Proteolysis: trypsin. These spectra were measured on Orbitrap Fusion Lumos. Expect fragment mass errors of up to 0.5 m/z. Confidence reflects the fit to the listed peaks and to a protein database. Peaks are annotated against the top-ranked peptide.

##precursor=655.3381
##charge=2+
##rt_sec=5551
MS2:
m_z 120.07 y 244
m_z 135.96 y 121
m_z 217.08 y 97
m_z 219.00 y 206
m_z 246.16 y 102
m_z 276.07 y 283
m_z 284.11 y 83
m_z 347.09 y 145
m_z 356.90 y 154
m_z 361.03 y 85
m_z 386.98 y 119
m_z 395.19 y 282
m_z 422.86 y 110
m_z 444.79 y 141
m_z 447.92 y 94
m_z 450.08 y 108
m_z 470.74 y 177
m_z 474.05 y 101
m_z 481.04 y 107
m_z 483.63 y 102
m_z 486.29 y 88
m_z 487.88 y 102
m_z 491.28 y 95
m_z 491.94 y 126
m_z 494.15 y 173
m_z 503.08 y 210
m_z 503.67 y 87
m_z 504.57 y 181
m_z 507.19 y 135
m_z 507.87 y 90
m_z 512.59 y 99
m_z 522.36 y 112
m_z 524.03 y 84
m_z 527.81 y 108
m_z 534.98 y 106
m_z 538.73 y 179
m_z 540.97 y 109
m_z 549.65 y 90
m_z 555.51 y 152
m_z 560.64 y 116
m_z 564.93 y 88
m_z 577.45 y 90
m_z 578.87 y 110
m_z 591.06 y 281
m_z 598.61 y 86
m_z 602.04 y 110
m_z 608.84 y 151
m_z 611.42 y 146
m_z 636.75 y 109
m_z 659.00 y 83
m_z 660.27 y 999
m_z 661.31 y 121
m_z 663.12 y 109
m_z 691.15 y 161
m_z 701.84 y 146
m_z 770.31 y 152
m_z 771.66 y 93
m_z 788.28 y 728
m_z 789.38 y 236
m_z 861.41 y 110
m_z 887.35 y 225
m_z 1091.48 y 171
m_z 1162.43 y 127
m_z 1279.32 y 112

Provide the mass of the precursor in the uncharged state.
1308.662 Da, obtained as 2 × (m/z − 1.00728).

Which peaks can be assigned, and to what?
660.27 = y5; 788.28 = y6 +Q; 887.35 = y7 +V; 1091.48 = y9 +GF; 1162.43 = y10 +A; 219.00 = b2 +FA; 276.07 = b3 +G; 494.15 = a5; 395.19 = a4 or y6^2; 135.96 = immonium Y; 661.31 = y5 13C; 789.38 = y6 13C

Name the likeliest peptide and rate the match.
FAGFVQPPYQR
Confidence: near certain, 99%
Alternatives: none found